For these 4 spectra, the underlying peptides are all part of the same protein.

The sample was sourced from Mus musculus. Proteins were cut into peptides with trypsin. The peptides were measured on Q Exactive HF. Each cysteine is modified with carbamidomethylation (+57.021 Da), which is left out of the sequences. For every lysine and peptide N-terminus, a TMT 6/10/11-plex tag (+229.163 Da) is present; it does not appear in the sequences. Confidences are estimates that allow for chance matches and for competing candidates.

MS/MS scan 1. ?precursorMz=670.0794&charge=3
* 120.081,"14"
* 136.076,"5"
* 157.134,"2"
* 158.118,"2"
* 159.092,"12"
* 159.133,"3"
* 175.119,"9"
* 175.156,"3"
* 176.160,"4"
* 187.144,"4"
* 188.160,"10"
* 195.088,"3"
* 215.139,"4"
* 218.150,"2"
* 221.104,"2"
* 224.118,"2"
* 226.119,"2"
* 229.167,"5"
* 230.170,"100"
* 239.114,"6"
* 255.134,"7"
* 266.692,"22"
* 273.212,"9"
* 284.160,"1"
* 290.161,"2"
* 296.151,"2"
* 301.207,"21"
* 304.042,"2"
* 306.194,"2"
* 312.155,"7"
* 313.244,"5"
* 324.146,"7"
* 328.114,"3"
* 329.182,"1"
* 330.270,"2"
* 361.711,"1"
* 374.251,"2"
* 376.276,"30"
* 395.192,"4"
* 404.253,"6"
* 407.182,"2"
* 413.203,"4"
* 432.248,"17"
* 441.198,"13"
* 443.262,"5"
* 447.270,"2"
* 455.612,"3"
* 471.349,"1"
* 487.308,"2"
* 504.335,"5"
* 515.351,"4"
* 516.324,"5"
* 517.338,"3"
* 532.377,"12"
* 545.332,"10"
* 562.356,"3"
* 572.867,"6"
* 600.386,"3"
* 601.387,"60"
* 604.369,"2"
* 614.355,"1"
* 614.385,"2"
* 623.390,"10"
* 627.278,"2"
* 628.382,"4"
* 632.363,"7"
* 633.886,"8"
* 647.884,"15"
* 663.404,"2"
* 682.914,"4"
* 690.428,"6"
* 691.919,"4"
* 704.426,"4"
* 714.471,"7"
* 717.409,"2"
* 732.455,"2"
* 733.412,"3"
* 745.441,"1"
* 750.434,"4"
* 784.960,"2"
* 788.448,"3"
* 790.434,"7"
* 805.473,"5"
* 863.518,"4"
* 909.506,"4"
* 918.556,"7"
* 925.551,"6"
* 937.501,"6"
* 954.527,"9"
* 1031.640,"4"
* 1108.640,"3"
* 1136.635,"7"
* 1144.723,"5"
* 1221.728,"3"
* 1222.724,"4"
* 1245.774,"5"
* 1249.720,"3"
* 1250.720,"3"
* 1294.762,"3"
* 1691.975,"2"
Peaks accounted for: tag ion (230.170); y3 (601.387); y1 (376.276); b1 (301.207); b2 (432.248); b8++ (647.884); imm F (120.081); b3 (545.332); a1 (273.212); y4 (714.471); b4 (632.363); b6 (790.434); b7 (937.501); a2 (404.253); y2 (504.335); a7 (909.506); b9++ (704.426); b5 (733.412); a3 (517.338); internal GFK (562.356); b8 (1294.762); internal TGFK (663.404); y2-NH3 (487.308); y9++ (732.455); a4 (604.369); b4-H2O (614.355)
Match: AMLSTGFKIPQK (very high, 99%)

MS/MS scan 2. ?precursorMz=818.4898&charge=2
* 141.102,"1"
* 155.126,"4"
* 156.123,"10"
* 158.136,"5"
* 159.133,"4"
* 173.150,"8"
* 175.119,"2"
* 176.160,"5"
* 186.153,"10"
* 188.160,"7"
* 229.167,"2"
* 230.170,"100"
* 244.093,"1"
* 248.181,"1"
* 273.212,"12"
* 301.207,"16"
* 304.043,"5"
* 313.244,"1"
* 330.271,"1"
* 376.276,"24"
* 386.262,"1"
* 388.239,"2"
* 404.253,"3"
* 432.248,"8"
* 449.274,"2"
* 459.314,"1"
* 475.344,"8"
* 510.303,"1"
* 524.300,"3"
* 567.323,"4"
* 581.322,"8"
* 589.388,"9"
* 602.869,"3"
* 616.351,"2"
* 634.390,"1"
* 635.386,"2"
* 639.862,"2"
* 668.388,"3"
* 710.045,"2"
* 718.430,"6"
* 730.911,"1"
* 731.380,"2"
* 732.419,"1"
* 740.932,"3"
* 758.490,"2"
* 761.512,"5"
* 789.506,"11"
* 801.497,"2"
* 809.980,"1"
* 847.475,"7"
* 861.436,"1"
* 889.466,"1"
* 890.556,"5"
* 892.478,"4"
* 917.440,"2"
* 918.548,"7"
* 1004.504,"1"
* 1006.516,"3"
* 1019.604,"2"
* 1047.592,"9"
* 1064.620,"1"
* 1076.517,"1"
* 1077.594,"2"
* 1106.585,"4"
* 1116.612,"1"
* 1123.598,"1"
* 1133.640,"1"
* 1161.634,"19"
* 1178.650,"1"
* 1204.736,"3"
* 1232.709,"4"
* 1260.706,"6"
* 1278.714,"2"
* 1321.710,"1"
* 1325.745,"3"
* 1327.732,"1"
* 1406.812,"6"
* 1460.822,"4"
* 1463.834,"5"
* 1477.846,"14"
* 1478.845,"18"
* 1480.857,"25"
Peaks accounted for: tag ion (230.170); y1 (376.276); b6 (1161.634); b1 (301.207); a1 (273.212); b3 (789.506); b5 (1047.592); y3 (589.388); b2 (432.248); y2 (475.344); b6++ (581.322); b4 (918.548); y5 (847.475); y4 (718.430); b7 (1260.706); a3 (761.512); a4 (890.556); a7 (1232.709); y6++ (602.869); y6 (1204.736); b5++ (524.300); a2 (404.253); y7++ (668.388); a5 (1019.604); internal KEE (616.351); a6 (1133.640); precursor-NH3++ (809.980)
Match: AMKEENVK (very high, 99%)

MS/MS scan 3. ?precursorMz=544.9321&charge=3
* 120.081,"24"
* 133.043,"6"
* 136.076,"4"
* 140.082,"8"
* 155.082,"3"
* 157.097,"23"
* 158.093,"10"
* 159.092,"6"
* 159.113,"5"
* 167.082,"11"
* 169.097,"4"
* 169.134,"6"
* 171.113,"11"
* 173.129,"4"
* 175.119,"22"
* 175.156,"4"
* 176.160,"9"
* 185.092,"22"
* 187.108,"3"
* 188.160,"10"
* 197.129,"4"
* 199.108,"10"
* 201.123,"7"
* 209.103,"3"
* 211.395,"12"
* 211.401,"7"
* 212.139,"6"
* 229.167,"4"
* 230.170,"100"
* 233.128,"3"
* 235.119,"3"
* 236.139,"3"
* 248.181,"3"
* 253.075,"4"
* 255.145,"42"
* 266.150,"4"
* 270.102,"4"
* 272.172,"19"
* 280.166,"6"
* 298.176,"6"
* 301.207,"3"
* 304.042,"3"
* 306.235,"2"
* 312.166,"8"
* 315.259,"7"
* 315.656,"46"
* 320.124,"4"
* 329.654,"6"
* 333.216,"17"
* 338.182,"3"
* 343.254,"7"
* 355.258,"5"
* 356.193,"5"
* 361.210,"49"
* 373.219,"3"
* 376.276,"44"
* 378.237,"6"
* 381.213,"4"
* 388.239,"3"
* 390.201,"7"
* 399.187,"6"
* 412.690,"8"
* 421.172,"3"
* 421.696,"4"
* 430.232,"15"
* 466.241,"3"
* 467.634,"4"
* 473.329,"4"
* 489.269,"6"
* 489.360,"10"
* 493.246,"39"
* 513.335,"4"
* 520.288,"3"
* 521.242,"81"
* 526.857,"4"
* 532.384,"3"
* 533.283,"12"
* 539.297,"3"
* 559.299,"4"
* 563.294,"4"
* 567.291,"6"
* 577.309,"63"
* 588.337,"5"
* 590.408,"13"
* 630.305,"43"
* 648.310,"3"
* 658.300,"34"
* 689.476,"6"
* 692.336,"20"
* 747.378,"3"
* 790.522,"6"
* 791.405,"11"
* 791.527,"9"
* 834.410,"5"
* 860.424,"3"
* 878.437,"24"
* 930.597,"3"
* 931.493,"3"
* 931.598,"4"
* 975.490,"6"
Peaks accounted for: tag ion (230.170); b2 (521.242); y5 (577.309); b1 (361.210); a3 (630.305); y2-NH3 (255.145); a2 (493.246); b3 (658.300); imm F (120.081); y8 (878.437); internal PS-CO (157.097); internal PS (185.092); y1 (175.119); y6 (692.336); y2 (272.172); a1 (333.216); internal PS-H2O (167.082); y7 (791.405); internal TP-CO (171.113); internal TP (199.108); y1-NH3 (158.093); b5-H2O++ (412.690); b3++ (329.654); y9 (975.490); imm C(cam) (133.043); internal PSVD (399.187); y3-NH3 (356.193); internal SV-CO (159.113); b5++ (421.696); internal DGF (320.124); internal SV-H2O (169.097); y5-H2O (559.299); internal SV (187.108); internal DGFT (421.172); y8-H2O (860.424); y4 (520.288); y3 (373.219); internal HP (235.119)
Match: MCHPSVDGFTPR (very high, 99%)

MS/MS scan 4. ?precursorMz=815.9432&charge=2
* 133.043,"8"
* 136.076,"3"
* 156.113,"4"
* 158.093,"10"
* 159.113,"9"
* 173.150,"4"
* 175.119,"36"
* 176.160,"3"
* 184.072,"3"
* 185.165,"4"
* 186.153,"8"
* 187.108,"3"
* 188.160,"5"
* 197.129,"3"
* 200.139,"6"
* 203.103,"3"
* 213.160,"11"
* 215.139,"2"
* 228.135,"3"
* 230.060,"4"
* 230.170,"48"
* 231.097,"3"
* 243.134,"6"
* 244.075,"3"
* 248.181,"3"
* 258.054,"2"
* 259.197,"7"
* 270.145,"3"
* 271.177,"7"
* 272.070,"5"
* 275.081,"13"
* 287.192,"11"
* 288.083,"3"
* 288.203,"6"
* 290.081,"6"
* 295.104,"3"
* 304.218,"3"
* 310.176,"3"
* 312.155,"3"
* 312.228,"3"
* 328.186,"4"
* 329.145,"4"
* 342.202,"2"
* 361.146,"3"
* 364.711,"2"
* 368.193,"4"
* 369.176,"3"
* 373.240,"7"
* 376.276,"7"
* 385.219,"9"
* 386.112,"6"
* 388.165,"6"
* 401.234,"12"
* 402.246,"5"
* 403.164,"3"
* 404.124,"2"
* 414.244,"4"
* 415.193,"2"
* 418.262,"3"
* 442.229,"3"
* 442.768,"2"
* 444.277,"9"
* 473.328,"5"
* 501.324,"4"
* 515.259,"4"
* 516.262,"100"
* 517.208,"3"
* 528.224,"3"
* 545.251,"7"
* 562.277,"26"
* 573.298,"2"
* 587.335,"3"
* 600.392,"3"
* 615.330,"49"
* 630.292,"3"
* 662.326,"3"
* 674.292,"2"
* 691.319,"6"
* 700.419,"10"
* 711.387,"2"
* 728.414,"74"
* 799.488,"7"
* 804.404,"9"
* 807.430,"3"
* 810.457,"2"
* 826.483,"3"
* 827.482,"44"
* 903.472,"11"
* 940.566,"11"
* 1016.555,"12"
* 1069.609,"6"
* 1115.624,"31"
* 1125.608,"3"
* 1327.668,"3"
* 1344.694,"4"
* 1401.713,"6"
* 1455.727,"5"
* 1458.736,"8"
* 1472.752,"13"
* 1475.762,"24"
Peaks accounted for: b3 (516.262); b5 (728.414); b4 (615.330); tag ion (230.170); b6 (827.482); y1 (175.119); y9 (1115.624); y4 (562.277); internal CN (275.081); b2 (401.234); y8 (1016.555); internal VL (213.160); b1 (287.192); y7 (903.472); b7 (940.566); y1-NH3 (158.093); a5 (700.419); y6 (804.404); y3-NH3 (385.219); imm C(cam) (133.043); a2 (373.240); y4-NH3 (545.251); y2-NH3 (271.177); a1 (259.197); a6 (799.488); y2 (288.203); internal IE (243.134); internal ECN-H2O (386.112); internal CNL (388.165); internal EC (290.081); b8 (1069.609); y5 (691.319); internal NL-CO (200.139); internal EC-H2O (272.070); y3 (402.246); internal NDV (329.145); internal DVL (328.186); internal VL-CO (185.165); y11 (1344.694); a4 (587.335); internal IEC (403.164); internal IECN (517.208); internal NDVL (442.229); precursor-NH3++ (807.430); internal VLV (312.228); internal NL (228.135); y11-NH3 (1327.668); b6-NH3 (810.457); internal IE-CO (215.139); internal ECN (404.124); y5-NH3 (674.292); internal VIE (342.202); b5-NH3 (711.387)
Match: GNDVLVIECNLR (very high, 99%)

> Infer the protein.
Carbamoyl-phosphate synthase [ammonia], mitochondrial (Cps1, Q8C196).

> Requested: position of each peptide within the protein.
AMKEENVK (451-458), MCHPSVDGFTPR (815-826), GNDVLVIECNLR (1248-1259), AMLSTGFKIPQK (1349-1360).

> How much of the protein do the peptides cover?
Coverage 3% (44/1500 residues).